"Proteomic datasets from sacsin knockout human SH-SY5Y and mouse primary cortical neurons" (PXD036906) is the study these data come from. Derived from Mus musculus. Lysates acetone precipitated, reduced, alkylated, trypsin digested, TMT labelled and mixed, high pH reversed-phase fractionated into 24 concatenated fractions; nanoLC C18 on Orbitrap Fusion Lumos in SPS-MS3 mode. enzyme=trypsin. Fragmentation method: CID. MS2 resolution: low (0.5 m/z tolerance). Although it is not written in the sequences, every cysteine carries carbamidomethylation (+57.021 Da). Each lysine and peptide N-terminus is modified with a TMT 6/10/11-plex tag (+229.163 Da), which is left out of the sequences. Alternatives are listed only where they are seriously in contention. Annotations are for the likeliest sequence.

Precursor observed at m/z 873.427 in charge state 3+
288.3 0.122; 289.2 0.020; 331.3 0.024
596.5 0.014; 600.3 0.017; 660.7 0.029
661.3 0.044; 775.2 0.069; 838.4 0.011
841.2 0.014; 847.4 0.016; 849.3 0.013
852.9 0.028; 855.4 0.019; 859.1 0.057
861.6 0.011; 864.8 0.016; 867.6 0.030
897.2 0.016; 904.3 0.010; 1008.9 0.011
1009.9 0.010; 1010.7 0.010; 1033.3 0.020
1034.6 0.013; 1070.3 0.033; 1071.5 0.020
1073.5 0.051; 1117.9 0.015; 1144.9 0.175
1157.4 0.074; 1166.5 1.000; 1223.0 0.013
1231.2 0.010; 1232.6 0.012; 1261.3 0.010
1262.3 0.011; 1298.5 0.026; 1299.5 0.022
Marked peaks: 288.3 y2 +LR, 660.7 y11(2+), 775.2 y13(2+) +LD, 1144.9 y20(2+), 331.3 b1 +T, 1070.3 b8, 1298.5 b10 +LD, 1166.5 b19(2+), 867.6 p-18(3+), 1071.5 b8+i, 1299.5 b10+i
Matches: {"TPATPEEDLDETTTREEADLR": "fairly confident"}
Modified residues: only the fixed ones | Molecular formula: C105[13C]4H177N28[15N]O45 | Calculated mass: 2617.2558 Da | Matched intensity: 73% | Bonds covered: 4 of 20 | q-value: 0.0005 | From protein: Janus kinase and microtubule-interacting protein 1 (Jakmip1, Q8BVL9) | Order not fixed by the main ion series: P2-D8, L9-D10, E11-D19, L20-R21